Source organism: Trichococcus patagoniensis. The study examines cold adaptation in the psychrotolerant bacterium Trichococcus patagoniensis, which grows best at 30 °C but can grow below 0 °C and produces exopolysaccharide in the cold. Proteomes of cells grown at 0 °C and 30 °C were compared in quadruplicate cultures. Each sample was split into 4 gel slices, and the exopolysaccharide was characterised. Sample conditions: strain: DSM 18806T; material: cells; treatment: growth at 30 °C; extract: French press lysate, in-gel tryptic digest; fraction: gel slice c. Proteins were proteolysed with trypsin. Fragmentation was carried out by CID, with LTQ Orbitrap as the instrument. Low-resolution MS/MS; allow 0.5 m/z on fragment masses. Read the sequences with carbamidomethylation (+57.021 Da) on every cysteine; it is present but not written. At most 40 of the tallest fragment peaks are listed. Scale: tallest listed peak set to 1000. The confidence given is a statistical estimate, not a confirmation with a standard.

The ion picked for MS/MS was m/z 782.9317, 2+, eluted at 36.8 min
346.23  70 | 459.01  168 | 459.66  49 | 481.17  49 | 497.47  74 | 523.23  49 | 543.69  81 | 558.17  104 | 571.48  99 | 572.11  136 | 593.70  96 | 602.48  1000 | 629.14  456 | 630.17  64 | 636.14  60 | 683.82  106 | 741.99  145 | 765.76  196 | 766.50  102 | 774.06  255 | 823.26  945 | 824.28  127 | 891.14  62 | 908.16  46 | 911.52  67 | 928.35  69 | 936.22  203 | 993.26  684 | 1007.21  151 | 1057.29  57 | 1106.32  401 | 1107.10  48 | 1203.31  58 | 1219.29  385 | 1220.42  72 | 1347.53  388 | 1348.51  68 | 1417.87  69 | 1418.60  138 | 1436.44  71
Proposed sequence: (pyro)-QSYPLGLGHAVLQAK, probability 0.99
Chemical formula: C72H113N19O20 | Share of listed intensity explained: 80% | Bond coverage: 9 of 14 | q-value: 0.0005 | Protein: UTP--glucose-1-phosphate uridylyltransferase (C8U37_106133, A0A2T5IMF1) | Protein positions: 103-117 | Precursor neutral mass: 1563.849 Da | Stretches of unproven order: Q1-S2, P4-L5, G6-L7, H9-A10, V11-L12
Ion assignments:
y12^2	602.48
y8	823.26
y10	993.26
y6 or b6	629.14
y11 or b11	1106.32
b13	1347.53
b12	1219.29
b9 or y9	936.22
b4 or y4	459.01
b10	1007.21
b7	741.99
b14	1418.60
b5	572.11
y8 isotope	824.28
y13^2	683.82
y5	558.17
y7	766.50
b12 isotope	1220.42
y14-NH3	1436.44
y3	346.23
y12	1203.31
a9	908.16